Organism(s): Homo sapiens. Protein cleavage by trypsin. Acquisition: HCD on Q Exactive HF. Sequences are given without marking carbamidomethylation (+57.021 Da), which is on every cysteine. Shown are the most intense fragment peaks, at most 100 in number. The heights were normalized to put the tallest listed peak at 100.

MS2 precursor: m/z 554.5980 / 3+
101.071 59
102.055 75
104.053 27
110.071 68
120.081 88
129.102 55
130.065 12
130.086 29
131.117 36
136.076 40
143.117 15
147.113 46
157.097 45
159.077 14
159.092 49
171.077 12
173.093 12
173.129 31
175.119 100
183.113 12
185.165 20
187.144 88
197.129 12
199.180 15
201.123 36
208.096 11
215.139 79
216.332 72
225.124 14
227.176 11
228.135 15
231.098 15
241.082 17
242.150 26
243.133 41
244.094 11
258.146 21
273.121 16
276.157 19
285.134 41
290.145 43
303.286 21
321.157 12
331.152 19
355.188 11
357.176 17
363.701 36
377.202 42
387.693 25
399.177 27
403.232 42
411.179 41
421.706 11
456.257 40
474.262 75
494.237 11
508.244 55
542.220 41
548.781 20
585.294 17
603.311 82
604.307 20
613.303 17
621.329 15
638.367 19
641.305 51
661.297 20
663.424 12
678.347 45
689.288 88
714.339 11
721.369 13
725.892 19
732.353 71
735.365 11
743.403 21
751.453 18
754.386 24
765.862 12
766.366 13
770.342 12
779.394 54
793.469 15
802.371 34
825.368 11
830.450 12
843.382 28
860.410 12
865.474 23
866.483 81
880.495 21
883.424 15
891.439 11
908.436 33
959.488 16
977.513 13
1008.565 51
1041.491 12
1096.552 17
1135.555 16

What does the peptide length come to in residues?
It contains 13 residues.

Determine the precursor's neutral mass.
(m/z − 1.00728) × 3 = 1660.772 Da.

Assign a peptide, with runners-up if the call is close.
1. CLHMFLQEEAIDR - 99%

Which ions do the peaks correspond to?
[(175.119, "y1"), (120.081, "immonium F"), (689.288, "b5"), (603.311, "y5"), (474.262, "y4"), (102.055, "immonium E"), (732.353, "y6"), (110.071, "immonium H"), (101.071, "immonium Q"), (290.145, "y2"), (403.232, "y3"), (542.220, "b4"), (411.179, "b3"), (456.257, "y4-H2O"), (802.371, "b6"), (843.382, "y7-NH3"), (104.053, "immonium M"), (661.297, "a5"), (585.294, "y5-H2O"), (273.121, "y2-NH3"), (860.410, "y7"), (421.706, "y7-H2O(2+)"), (714.339, "y6-H2O")]
Probably co-isolated: LEFHNIETGIMTEK (3+), giving y1 147.113, b2 243.133, y2 276.157, y3 377.202, y4 508.244, y5 621.329, b5 641.305, y6 678.347, b6 754.386, y7 779.394, b7 883.424, y8 908.436, b9 1041.491